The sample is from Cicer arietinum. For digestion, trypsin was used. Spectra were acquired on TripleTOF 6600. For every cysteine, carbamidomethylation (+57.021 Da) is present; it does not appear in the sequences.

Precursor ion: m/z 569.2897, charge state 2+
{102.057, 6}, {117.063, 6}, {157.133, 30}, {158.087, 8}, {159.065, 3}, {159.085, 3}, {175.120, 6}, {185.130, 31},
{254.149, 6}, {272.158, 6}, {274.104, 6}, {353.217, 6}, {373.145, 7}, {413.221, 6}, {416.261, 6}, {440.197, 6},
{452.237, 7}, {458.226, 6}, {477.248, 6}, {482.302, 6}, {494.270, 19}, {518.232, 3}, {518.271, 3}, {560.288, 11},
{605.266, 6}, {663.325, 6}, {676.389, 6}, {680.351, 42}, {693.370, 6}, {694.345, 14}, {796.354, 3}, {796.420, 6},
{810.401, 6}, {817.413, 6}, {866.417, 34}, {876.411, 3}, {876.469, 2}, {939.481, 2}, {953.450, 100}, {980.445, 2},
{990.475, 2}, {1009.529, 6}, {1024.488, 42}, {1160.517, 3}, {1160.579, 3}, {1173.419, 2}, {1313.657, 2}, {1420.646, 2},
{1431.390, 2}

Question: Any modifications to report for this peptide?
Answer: No reportable modification.

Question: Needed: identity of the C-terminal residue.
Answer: R, arginine.

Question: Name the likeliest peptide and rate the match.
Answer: LASGEWFTAR (confidence 99%)

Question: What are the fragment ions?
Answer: 157.133 is a2 | 175.120 is y1 | 185.130 is b2 | 254.149 is b3-H2O | 272.158 is b3 | 274.104 is int. SGE | 458.226 is b5 | 477.248 is y4-NH3 | 494.270 is y4 | 560.288 is precursor-H2O++ | 663.325 is y5-NH3 | 680.351 is y5 | 866.417 is y7 | 953.450 is y8 | 1024.488 is y9